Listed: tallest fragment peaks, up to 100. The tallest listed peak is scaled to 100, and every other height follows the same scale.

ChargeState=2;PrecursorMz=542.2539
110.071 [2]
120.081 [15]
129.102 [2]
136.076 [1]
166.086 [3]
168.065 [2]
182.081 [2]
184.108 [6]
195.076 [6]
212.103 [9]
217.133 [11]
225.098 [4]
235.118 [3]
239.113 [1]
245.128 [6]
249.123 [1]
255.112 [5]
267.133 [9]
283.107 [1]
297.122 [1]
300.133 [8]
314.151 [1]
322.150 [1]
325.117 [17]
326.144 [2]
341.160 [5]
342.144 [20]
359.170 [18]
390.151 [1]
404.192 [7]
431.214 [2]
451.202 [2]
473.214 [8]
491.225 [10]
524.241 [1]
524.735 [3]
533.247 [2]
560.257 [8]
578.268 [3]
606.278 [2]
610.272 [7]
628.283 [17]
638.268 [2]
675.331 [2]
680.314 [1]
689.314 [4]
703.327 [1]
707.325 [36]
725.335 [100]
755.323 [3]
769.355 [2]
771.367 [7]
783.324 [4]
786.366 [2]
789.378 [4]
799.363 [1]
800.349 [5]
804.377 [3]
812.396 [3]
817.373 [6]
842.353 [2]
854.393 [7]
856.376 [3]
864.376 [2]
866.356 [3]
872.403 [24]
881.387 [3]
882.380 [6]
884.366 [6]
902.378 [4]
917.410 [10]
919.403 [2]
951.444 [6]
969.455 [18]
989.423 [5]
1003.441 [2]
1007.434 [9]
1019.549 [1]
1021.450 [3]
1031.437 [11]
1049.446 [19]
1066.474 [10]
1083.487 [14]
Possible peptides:
1. NPFPHSHTF [very high, 99%]
PTMs: none
Elemental formula: C51H66N14O13
Order not shown by the fragments: none
Identified fragments:
166.086: y1+
267.133: y2+
404.192: y3+
491.225: y4+
628.283: y5+
725.335: y6+
872.403: y7+
969.455: y8+
212.103: b2+
359.170: b3+
680.314: b6+
817.373: b7+
249.123: y2-H2O+
473.214: y4-H2O+
610.272: y5-H2O+
707.325: y6-H2O+
854.393: y7-H2O+
951.444: y8-H2O+
195.076: b2-NH3+
341.160: b3-H2O+
342.144: b3-NH3+
799.363: b7-H2O+
800.349: b7-NH3+
451.202: b8-NH3++
184.108: a2+
789.378: a7+
533.247: prec-H2O++
217.133: int PF-CO
225.098: int HS
235.118: int PH
239.113: int HT
245.128: int PF
322.150: int PHS
326.144: int SHT
560.257: int PHSHT
703.327: int PFPHSH
110.071: imm(H)
120.081: imm(F)

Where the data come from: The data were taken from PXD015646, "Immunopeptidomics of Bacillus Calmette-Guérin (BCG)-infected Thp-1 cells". Conditions of this sample: organism: Homo sapiens infected with Mycobacterium bovis BCG; strain: THP-1; material: macrophage-like cells (PMA-differentiated); treatment: infection with BCG-GFP; extract: HLA class I-bound peptides (W6/32 immunoprecipitation); fraction: pooled odd HPLC fractions. The samples were not digested with a protease. What were the spectra measured on? Orbitrap Fusion Lumos.